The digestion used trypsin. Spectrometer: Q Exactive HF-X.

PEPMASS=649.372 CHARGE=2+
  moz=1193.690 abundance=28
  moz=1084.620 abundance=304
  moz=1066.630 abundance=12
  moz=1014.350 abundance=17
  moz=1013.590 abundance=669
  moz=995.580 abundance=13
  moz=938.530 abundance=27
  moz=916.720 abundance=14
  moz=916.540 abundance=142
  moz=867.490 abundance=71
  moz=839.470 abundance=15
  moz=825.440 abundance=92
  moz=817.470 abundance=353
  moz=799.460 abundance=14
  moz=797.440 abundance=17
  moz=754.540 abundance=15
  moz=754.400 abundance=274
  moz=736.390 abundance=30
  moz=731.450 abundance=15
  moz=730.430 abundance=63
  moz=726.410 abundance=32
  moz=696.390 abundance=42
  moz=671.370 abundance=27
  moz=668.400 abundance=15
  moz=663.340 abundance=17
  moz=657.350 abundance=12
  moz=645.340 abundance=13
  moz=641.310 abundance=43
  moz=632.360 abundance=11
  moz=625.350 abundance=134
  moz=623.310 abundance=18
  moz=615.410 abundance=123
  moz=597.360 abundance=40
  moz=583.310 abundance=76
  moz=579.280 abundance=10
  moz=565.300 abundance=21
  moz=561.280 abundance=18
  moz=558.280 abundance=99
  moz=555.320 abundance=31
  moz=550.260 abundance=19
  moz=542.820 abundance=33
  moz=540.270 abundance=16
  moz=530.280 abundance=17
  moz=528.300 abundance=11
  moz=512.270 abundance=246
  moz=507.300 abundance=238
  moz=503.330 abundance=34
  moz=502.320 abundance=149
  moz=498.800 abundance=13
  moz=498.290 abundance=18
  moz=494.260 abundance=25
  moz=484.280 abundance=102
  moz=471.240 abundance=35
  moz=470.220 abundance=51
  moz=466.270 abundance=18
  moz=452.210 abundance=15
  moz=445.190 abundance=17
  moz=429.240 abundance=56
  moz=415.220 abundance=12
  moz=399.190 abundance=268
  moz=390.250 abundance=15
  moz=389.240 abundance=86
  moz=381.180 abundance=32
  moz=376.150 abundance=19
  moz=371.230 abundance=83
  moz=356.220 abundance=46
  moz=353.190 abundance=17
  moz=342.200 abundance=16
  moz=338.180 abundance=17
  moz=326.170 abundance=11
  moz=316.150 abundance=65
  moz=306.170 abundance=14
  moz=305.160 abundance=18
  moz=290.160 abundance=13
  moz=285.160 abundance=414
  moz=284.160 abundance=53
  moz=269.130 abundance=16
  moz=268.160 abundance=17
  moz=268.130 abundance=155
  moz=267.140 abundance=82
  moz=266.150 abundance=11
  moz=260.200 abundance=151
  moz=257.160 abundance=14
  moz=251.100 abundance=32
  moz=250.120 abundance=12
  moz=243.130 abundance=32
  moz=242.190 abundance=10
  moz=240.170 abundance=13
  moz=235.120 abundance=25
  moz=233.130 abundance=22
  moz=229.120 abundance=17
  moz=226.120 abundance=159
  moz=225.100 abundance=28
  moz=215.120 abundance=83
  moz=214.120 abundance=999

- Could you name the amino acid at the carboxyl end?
  Lysine, i.e. K.

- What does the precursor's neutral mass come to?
  Take the m/z, subtract 1.00728, multiply what remains by 2, and you get 1296.729 Da.

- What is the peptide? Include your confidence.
  NVAPVSDIIEIK, probability 99%

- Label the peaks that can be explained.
  214.120: b2, 229.120: int. DI, 257.160: a3, 260.200: y2, 266.150: int. PVS-H2O, 268.130: b3-NH3, 284.160: int. PVS, 285.160: b3, 316.150: int. SDI, 356.220: int. IIE, 371.230: y3-H2O, 389.240: y3, 399.190: int. PVSD, 415.220: int. VSDI, 498.290: y9-H2O++, 502.320: y4, 507.300: y9++, 512.270: int. PVSDI, 542.820: y10++, 615.410: y5, 730.430: y6, 799.460: y7-H2O, 817.470: y7, 916.540: y8, 995.580: y9-H2O, 1013.590: y9, 1066.630: y10-H2O, 1084.620: y10